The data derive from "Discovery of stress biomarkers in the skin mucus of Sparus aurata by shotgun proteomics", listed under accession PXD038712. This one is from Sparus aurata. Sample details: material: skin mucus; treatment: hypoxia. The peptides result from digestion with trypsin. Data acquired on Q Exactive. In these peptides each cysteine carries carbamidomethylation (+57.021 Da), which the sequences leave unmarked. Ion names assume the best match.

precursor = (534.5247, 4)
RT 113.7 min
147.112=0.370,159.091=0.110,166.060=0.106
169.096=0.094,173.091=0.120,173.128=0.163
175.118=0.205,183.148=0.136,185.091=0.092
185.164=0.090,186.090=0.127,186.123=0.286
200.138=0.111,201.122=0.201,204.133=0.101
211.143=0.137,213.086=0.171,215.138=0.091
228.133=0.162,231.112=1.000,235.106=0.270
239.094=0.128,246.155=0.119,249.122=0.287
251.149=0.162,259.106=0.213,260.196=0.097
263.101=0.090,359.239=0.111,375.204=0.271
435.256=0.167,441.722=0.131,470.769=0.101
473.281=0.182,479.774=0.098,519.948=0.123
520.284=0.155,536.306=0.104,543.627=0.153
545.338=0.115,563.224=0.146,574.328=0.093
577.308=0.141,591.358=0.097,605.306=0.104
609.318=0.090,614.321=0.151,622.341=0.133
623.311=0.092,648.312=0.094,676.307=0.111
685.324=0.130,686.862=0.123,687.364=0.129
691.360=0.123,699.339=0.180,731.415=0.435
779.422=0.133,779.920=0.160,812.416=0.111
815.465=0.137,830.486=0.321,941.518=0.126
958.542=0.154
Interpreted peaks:
- 147.11: y1+
- 545.34: y4+
- 731.42: y5+
- 830.49: y6+
- 958.54: y7+
- 479.77: y7++
- 622.34: y10++
- 686.86: y11++
- 779.42: y13++
- 519.95: y13+++
- 543.63: y14+++
- 577.31: y15+++
- 941.52: y7-NH3+
- 470.77: y7-H2O++
- 259.11: b2-H2O+
- 249.12: a2+
- 159.09: imm. W
- 520.28: y13+++ 13C
- 687.36: y11++ 13C
- 779.92: y13++ 13C
Best match: EFETAGKEDGLQVWRIEK
How sure: 0.99
Elemental formula: C95H147N25O31
Theoretical neutral mass: 2134.0695 Da
Error: +0.1 ppm
Cleavages seen: 10 of 17
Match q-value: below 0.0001
From protein: Scinderin like a (scinla, A0A671V536)
Residues: 6-23
Observed mass: 2134.070 Da